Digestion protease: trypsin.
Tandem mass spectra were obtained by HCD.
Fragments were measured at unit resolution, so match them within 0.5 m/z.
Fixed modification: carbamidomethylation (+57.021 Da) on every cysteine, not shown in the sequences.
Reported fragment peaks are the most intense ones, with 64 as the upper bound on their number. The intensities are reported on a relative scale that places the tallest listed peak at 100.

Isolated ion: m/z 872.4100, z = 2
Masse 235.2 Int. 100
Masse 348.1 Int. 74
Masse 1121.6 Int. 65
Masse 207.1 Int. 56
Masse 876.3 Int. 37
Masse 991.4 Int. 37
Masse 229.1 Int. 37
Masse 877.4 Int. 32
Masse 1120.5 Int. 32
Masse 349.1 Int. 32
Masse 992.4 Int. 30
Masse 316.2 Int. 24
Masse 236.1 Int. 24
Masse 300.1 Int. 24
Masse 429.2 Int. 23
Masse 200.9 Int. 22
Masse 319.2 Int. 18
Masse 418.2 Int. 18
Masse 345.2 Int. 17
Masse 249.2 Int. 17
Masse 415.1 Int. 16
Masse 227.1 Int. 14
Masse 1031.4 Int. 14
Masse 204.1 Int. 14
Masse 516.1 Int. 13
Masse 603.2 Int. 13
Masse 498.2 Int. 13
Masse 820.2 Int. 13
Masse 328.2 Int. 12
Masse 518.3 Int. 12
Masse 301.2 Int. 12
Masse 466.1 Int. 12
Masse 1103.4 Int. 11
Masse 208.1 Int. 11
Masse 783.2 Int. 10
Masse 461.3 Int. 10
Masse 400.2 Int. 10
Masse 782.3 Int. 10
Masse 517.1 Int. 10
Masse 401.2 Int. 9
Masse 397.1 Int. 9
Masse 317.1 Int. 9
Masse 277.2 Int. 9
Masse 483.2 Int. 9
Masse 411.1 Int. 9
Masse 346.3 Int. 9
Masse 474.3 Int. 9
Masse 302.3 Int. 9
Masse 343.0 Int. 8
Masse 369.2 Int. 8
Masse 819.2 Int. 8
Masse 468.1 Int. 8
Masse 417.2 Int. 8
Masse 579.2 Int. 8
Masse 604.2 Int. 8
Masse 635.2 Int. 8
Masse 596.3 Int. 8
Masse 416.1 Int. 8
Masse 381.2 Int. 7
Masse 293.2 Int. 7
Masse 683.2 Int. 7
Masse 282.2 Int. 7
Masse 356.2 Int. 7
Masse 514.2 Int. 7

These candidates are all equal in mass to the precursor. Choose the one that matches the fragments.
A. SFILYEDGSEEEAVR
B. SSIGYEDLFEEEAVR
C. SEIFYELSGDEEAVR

A, peptide SFILYEDGSEEEAVR.

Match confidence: secure
Annotation: 235.2: b2+, 348.1: b3+, 207.1: a2+, 876.3: y8+, 991.4: y9+, 1120.5: y10+, 992.4: y9+ 13C, 345.2: y3+, 603.2: y5+, 1103.4: y10-NH3+, 461.3: b4+, 474.3: y4+, 596.3: a5+